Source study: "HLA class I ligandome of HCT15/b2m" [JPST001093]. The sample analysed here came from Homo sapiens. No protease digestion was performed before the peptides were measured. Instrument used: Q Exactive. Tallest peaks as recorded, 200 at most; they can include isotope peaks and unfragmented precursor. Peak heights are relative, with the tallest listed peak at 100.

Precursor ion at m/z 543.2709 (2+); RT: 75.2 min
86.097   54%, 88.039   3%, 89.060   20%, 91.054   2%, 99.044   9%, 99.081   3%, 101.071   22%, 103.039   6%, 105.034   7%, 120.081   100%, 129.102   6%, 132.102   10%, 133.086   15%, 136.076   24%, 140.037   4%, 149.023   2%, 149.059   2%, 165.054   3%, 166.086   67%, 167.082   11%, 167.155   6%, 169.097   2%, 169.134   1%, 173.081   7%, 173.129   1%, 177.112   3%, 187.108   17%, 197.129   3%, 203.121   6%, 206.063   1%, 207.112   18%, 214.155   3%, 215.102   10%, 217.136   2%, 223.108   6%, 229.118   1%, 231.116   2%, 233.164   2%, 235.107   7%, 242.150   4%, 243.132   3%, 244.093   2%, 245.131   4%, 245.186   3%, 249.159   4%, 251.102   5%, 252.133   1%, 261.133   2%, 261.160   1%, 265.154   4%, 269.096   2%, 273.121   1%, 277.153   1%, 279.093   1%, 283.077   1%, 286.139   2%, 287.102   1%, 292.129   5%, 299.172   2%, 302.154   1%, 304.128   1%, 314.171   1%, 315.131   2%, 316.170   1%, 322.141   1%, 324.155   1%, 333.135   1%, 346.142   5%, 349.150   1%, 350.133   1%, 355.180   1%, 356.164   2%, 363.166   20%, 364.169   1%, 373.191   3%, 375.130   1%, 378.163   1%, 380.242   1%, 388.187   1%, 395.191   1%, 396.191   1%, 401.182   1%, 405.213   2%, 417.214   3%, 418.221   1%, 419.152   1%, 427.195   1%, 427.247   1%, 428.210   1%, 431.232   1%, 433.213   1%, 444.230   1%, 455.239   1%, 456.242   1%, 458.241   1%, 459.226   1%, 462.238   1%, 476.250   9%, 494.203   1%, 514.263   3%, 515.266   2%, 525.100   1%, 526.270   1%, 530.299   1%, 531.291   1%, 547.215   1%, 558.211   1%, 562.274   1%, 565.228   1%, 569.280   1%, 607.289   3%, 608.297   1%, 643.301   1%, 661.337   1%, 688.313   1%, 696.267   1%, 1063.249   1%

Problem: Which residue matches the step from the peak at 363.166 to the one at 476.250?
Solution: Between the peaks lies a gap of 113.084, matching leucine or isoleucine (L/I), for which the residue mass is 113.084.

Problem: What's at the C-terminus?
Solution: Phenylalanine, written F.

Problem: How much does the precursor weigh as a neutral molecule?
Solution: (m/z − 1.00728) × 2 = 1084.527 Da.

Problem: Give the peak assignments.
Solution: 86.097 Imm-L/I, 88.039 Imm-D, 101.071 Imm-Q, 120.081 Imm-F, 136.076 Imm-Y, 166.086 y1, 187.108 int(VD-28), 203.121 int(MV-28), 207.112 a2, 214.155 int(QL-28), 215.102 int(VD), 217.136 int(LM-28), 231.116 int(MV), 235.107 b2, 242.150 int(QL), 245.131 int(LM), 265.154 y2, 292.129 int(YQ), 314.171 int(VDV), 346.142 b3-17, 363.166 b3, 364.169 b3+i, 373.191 int(QLM), 405.213 int(YQL), 458.241 b4-18, 459.226 b4-17, 476.250 b4, 607.289 b5, 608.297 b5+i

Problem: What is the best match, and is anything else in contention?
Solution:
  AYQLMVDVF [very strong]

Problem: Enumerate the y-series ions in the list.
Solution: y1 and y2.

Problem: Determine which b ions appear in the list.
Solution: b2, b3, b4 and b5.